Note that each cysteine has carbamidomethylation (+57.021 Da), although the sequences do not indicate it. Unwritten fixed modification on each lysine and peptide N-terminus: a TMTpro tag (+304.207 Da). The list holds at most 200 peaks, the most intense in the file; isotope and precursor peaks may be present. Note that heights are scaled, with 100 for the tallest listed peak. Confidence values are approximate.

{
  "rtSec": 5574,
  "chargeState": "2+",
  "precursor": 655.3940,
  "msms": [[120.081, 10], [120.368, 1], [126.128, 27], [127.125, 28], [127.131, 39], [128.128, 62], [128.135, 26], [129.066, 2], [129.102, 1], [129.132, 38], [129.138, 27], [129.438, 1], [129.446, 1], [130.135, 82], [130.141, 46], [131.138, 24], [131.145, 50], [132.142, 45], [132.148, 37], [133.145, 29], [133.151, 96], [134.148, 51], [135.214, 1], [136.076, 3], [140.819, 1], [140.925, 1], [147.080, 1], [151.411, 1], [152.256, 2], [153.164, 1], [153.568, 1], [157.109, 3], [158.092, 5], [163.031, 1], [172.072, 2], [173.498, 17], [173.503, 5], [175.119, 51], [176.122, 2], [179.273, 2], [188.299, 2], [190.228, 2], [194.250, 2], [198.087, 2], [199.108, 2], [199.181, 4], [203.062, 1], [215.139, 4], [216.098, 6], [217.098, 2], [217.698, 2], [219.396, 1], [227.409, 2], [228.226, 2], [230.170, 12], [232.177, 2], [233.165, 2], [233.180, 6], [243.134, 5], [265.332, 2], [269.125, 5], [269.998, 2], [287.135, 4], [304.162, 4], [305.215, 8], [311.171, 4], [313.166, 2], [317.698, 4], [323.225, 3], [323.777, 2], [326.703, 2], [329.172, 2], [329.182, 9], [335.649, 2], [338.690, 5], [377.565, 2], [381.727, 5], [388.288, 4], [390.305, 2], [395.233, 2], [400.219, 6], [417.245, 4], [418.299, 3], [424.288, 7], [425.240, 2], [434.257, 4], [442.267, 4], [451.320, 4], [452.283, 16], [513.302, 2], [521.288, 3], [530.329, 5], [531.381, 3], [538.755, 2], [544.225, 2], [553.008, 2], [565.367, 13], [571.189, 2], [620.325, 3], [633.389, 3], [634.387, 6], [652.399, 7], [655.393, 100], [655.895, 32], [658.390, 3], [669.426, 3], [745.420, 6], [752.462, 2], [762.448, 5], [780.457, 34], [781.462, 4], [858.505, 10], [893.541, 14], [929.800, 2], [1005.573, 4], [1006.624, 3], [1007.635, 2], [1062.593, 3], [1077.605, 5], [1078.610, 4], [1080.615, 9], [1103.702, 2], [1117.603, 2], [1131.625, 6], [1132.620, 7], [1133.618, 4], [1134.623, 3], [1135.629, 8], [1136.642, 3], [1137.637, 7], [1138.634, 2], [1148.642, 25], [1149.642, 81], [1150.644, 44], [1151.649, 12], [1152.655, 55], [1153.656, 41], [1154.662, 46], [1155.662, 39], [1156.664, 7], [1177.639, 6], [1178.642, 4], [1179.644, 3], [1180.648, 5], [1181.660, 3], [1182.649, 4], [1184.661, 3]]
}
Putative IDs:
- FLSQLLER (secure)
Mods: only the fixed ones | Mass error: +0.6 ppm | Intensity explained: 63%
Ion assignments: 120.081 is imm(F), 126.128 is reporter ion, 127.125 is reporter ion, 127.131 is reporter ion, 128.128 is reporter ion, 128.135 is reporter ion, 129.132 is reporter ion, 129.138 is reporter ion, 130.135 is reporter ion, 130.141 is reporter ion, 131.138 is reporter ion, 131.145 is reporter ion, 132.142 is reporter ion, 132.148 is reporter ion, 133.145 is reporter ion, 133.151 is reporter ion, 134.148 is reporter ion, 157.109 is y1-H2O, 158.092 is y1-NH3, 175.119 is y1, 176.122 is y1 M+1, 287.135 is y2-NH3, 304.162 is y2, 305.215 is intact tag, 311.171 is int(LSQ-H2O), 329.182 is int(LSQ), 400.219 is y3-NH3, 417.245 is y3, 424.288 is a1, 442.267 is int(LSQL), 452.283 is b1, 513.302 is y4-NH3, 530.329 is y4, 565.367 is b2, 634.387 is b3-H2O, 652.399 is b3, 655.393 is precursor++, 655.895 is precursor++ M+1, 658.390 is y5, 745.420 is y6, 752.462 is a4, 762.448 is b4-H2O, 780.457 is b4, 781.462 is b4 M+1, 858.505 is y7, 893.541 is b5, 1006.624 is b6, 1007.635 is b6 M+1

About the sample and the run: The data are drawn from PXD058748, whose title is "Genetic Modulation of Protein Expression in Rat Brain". Organism(s): Rattus norvegicus. The sample: material: whole brain. The protease here was trypsin. Spectra were acquired by HCD fragmentation; the instrument was Orbitrap Fusion.